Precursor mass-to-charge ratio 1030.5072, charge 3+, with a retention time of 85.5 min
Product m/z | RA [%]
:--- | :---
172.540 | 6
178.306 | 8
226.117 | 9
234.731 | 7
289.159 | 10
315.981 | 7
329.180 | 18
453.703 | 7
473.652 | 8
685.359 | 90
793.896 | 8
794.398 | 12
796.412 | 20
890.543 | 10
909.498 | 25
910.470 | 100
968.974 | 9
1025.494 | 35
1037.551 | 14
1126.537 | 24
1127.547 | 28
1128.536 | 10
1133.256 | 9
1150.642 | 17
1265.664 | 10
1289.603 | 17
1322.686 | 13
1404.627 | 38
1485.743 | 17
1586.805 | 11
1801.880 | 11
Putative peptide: KAEPQELLQLDGYTVDYTDPQPGLEGGR
Est. probability: 99%
PTMs: none | Elemental formula: C135H209N35O48 | Monoisotopic mass: 3088.4989 Da | Precursor error: +0.3 ppm | Matched intensity: 85% | Cleavages seen: 16 of 27 | Residues the ladder does not order: K1-E3, P4-L7, P20-Q21, P22-E25, G26-R28
Fragment matches:
y9+ 910.470
y7+ 685.359
y13+ 1404.627
y10+ 1025.494
y11+ 13C 1127.547
b8+ 909.498
y11+ 1126.537
b7+ 796.412
b3+ 329.180
b13+ 1485.743
b10+ 1150.642
y12+ 1289.603
b9+ 1037.551
b12+ 1322.686
b14++ 13C 794.398
b14+ 1586.805
y3+ 289.159
b11+ 1265.664
internal PQ 226.117
b14++ 793.896

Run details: The sample was sourced from Homo sapiens. Exploratory study of the proteome of neuromelanin granules and the surrounding substantia nigra tissue, isolated by laser microdissection from post-mortem brains of dementia with Lewy bodies cases and healthy controls. Global label-free data-dependent proteomics was validated by targeted parallel reaction monitoring. Proteolysis: trypsin. Note that the data were acquired on Orbitrap Fusion Lumos with HCD fragmentation.